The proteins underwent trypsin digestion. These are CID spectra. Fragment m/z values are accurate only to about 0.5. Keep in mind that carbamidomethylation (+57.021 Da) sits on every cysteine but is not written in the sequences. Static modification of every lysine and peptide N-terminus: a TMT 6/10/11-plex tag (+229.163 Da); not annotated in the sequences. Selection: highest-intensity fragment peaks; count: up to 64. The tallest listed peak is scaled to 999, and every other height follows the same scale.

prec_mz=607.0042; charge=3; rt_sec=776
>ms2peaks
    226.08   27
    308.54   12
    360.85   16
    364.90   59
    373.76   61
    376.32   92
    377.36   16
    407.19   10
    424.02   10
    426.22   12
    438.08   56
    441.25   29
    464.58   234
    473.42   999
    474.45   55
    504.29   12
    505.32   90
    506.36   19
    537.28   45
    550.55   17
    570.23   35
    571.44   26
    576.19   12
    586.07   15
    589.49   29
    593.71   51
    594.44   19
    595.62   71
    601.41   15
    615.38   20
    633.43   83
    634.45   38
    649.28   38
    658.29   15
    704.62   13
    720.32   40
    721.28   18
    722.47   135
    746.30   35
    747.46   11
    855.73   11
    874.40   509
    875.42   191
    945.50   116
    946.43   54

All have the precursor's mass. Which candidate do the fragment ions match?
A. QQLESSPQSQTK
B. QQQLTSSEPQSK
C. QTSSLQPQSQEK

Option C, QTSSLQPQSQEK.

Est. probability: 0.99
Fragment ions: y6²⁺ at 473.42; b6 at 874.40; y6-H2O²⁺ or y6-NH3²⁺ at 464.58; b6 M+1 at 875.42; b11²⁺ or y11-H2O²⁺ at 722.47; y6 at 945.50; y1 at 376.32; y2 at 505.32; y3 or b4 at 633.43; b6²⁺ at 438.08; y6 M+1 at 946.43; y7²⁺ at 537.28; y4 at 720.32; b5 at 746.30; b2-H2O at 441.25; y2 M+1 at 506.36; y4 M+1 at 721.28; y1 M+1 at 377.36; b5 M+1 at 747.46